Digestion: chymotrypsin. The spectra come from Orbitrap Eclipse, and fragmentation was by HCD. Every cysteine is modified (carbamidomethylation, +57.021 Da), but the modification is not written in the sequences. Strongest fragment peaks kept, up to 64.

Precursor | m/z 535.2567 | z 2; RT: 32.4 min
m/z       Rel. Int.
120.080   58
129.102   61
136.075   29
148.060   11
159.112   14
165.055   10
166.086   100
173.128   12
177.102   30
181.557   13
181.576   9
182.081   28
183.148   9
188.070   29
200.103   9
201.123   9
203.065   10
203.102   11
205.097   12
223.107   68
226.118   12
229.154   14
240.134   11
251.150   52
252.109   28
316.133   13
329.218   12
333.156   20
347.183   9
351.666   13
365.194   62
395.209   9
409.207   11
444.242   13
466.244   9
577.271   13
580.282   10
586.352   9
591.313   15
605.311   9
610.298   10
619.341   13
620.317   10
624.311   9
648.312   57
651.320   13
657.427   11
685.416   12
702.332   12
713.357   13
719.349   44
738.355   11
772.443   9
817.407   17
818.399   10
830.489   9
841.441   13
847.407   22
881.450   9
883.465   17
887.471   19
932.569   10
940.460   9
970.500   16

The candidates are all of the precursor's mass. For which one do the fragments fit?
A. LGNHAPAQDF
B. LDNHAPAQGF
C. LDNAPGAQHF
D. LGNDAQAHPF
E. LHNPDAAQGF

Candidate E: LHNPDAAQGF. b and y ions matched: 3 for A, 5 for B, 1 for C, 1 for D and 8 for E.

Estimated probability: 0.99
Assigned peaks: y1 = 166.086, y2 = 223.107, b2 = 251.150, b3 = 365.194, b5 = 577.271, b6 = 648.312, b7 = 719.349, b8 = 847.407, y2-H2O = 205.097, y3-H2O = 333.156, b3-H2O = 347.183, b4-H2O = 444.242, b7-NH3^2 = 351.666, a6 = 620.317, internal-AQ = 200.103, internal-HN = 252.109, F immonium = 120.080